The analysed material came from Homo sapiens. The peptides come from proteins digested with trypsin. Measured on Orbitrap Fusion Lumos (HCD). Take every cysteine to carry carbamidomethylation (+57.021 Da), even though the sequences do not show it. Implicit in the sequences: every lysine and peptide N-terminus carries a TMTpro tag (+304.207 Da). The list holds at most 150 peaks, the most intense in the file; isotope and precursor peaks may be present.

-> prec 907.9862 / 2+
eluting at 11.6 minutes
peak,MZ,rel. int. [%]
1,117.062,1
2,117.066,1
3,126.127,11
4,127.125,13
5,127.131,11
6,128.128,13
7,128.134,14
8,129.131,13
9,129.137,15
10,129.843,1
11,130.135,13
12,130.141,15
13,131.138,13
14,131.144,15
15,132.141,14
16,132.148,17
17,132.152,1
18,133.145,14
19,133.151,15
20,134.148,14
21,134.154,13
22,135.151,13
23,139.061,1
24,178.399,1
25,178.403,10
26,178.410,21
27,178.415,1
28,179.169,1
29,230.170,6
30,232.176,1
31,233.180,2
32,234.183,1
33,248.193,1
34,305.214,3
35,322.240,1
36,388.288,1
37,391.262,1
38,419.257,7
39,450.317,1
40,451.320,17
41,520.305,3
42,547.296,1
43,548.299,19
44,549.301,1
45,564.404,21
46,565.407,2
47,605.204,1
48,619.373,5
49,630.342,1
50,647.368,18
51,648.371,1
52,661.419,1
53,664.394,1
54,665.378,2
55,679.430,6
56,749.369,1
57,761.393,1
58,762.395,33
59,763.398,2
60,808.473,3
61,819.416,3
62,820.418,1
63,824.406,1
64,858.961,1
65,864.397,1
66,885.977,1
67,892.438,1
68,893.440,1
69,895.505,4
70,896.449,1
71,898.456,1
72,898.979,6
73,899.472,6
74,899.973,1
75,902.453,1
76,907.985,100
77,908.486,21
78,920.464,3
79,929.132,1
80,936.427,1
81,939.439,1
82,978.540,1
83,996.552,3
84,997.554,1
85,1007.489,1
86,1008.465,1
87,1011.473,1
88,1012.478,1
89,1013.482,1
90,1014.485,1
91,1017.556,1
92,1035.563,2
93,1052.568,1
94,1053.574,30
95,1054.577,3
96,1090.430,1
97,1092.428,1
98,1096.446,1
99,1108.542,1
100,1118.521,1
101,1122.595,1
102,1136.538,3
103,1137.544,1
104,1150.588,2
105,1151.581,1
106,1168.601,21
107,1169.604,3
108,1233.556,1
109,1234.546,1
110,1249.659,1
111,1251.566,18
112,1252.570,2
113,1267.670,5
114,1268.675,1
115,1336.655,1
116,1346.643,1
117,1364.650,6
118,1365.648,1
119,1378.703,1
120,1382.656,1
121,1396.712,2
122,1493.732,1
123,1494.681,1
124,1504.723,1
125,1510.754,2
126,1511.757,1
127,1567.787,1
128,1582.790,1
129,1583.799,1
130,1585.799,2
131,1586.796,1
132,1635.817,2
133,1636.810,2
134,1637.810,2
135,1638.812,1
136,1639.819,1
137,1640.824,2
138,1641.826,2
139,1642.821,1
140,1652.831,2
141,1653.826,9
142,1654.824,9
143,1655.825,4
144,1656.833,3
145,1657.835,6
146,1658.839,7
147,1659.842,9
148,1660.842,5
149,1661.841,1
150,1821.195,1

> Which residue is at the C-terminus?
Lysine, i.e. K.

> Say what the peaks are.
* 126.13 = reporter ion
* 127.13 = reporter ion
* 127.13 = reporter ion
* 128.13 = reporter ion
* 128.13 = reporter ion
* 129.13 = reporter ion
* 129.14 = reporter ion
* 130.14 = reporter ion
* 130.14 = reporter ion
* 131.14 = reporter ion
* 131.14 = reporter ion
* 132.14 = reporter ion
* 132.15 = reporter ion
* 132.15 = reporter ion
* 133.15 = reporter ion
* 133.15 = reporter ion
* 134.15 = reporter ion
* 134.15 = reporter ion
* 135.15 = reporter ion
* 305.21 = cleaved tag
* 391.26 = a1
* 419.26 = b1
* 451.32 = y1
* 520.31 = a2
* 548.30 = b2
* 549.30 = b2 13C
* 564.40 = y2
* 565.41 = y2 13C
* 619.37 = a3
* 630.34 = b3-NH3
* 647.37 = b3
* 648.37 = b3 13C
* 661.42 = y3-H2O
* 679.43 = y3
* 762.40 = b4
* 763.40 = b4 13C
* 808.47 = y4
* 819.42 = b5
* 820.42 = b5 13C
* 895.51 = y5
* 898.98 = parent-H2O^2
* 902.45 = b6-H2O
* 907.99 = parent^2
* 908.49 = parent^2 13C
* 920.46 = b6
* 978.54 = y6-H2O
* 996.55 = y6
* 997.55 = y6 13C
* 1007.49 = b7
* 1035.56 = y7-H2O
* 1053.57 = y7
* 1054.58 = y7 13C
* 1108.54 = a8
* 1118.52 = b8-H2O
* 1136.54 = b8
* 1137.54 = b8 13C
* 1150.59 = y8-H2O
* 1151.58 = y8-H2O 13C
* 1168.60 = y8
* 1169.60 = y8 13C
* 1233.56 = b9-H2O
* 1249.66 = y9-H2O
* 1251.57 = b9
* 1252.57 = b9 13C
* 1267.67 = y9
* 1268.68 = y9 13C
* 1336.66 = a10
* 1346.64 = b10-H2O
* 1364.65 = b10
* 1365.65 = b10 13C
* 1378.70 = y10-H2O
* 1396.71 = y10

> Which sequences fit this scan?
1. NEVN(deam)GTSEDIK: 99%

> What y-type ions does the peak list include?
y1, y2, y3, y4, y5, y6, y7, y8, y9 and y10.

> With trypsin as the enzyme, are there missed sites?
None present.

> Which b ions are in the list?
b1, b2, b3, b4, b5, b6, b7, b8, b9 and b10.

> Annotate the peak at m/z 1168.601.
m/z 1168.601 = y8; the last 8 residues (NGTSEDIK), charge 1+.